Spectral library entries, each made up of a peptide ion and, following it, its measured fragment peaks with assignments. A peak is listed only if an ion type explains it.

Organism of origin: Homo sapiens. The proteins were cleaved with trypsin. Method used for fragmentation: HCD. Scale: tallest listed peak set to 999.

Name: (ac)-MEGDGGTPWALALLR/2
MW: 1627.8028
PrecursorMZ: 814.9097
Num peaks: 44
102.055 154 imm(E)
104.053 98 imm(M)
146.064 135 a1
159.076 45 internal GT
159.092 36 imm(W)
169.061 57 internal EG-18
174.059 227 b1
175.119 196 y1
187.072 39 internal EG
216.098 45 internal GGT
230.077 33 internal GDG
256.143 32 internal PW-28
271.176 53 y2-17
284.088 125 internal EGD-18
284.139 63 internal PW
288.203 100 y2
302.099 132 internal EGD
355.175 83 internal PWA
359.120 64 internal EGDG
360.118 49 b3
401.288 108 y3
468.263 25 internal PWAL
470.293 66 y8^2+
472.325 187 y4
475.151 26 b4
511.811 29 y9-18^2+
532.169 46 b5
539.300 39 internal PWALA
585.411 131 y5
589.194 25 b6
652.379 31 internal PWALAL
656.446 184 y6
672.228 24 b7-18
690.243 31 b7
842.523 100 y7
922.557 36 y8-17
939.578 999 y8
1040.630 79 y9
1097.646 106 y10
1136.656 50 y11-18
1154.667 194 y11
1269.693 49 y12
1308.702 40 y13-18
1326.717 59 y13
Confidence: secure, 99%